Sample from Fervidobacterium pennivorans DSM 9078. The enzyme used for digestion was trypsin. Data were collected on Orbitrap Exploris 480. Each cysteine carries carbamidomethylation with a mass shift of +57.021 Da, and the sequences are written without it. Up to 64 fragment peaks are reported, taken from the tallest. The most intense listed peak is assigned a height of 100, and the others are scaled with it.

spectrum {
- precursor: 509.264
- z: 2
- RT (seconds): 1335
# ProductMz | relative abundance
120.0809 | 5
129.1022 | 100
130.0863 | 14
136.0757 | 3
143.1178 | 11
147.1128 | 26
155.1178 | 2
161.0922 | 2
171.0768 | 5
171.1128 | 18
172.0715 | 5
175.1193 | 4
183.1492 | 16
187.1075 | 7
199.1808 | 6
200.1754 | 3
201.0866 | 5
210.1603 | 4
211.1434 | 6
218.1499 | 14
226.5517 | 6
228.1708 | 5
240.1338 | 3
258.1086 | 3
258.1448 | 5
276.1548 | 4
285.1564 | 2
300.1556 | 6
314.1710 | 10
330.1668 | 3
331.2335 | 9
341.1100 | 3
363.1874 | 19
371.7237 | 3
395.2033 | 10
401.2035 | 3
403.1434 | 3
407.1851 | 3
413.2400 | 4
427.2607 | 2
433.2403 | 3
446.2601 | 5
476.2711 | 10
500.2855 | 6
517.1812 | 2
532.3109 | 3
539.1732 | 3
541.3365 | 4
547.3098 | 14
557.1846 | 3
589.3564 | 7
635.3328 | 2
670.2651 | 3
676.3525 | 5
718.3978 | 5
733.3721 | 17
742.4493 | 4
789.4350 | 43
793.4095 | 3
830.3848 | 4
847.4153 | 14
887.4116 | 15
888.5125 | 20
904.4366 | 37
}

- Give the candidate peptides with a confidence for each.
  LGNGETDIAK
Confidence: very high

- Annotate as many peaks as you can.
  147.1128 is y1 +K | 218.1499 is y2 +A | 331.2335 is y3 +I | 446.2601 is y4 +D | 547.3098 is y5 +T | 676.3525 is y6 +E | 733.3721 is y7 +G | 847.4153 is y8 +N | 904.4366 is y9 +G | 171.1128 is b2 +LG | 285.1564 is b3 +N | 129.1022 is y1-H2O | 130.0863 is y1-NH3 | 330.1668 is y6-NH3(2+) | 830.3848 is y8-NH3 | 887.4116 is y9-NH3 | 670.2651 is b7-NH3 | 143.1178 is a2 | 300.1556 is internal DIA | 401.2035 is internal TDIA | 403.1434 is internal GETD

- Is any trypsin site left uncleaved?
  None present.

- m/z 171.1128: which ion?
  That's b2 at m/z 171.1128, in other words the first 2 residues (LG), charge 1+.